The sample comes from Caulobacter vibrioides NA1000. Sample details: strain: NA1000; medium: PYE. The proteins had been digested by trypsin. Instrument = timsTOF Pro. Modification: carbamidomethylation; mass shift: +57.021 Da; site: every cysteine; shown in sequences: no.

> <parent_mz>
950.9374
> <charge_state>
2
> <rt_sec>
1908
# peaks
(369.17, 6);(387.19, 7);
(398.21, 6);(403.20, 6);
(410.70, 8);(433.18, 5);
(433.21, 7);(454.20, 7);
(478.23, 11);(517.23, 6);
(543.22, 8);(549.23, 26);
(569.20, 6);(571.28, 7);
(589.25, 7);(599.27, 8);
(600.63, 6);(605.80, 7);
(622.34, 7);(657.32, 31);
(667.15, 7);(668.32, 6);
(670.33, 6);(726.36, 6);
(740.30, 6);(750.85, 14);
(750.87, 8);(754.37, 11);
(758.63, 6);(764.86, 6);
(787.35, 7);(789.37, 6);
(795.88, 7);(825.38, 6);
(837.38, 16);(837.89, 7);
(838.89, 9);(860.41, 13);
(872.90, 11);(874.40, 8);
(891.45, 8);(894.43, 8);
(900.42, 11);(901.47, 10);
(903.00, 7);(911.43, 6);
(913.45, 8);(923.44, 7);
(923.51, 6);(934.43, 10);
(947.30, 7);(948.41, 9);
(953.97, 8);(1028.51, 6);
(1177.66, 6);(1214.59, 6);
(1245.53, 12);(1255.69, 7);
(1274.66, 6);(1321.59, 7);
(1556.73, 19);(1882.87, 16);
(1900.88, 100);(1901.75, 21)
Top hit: NIADKDPPVSSNNFGYY (good, 85%)
PTMs: none; Precursor error: -1.9 ppm; Explained intensity: 34%; Bonds covered: 6 of 16; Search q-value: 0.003; Source protein: TonB-dependent outer membrane receptor (CCNA_01034, A0A0H3C8G9); Residues: 1059-1075; Species: Caulobacter vibrioides; Observed mass: 1899.860 Da; Order not fixed by the main ion series: N1-I2, A3-D6, P8-N13, F14-G15
Assigned peaks: 1900.88: p, 657.32: b6, 549.23: y4, 1556.73: b15, 837.38: y15(2+), 860.41: b16(2+), 754.37: b7, 668.32: b13-NH3(2+)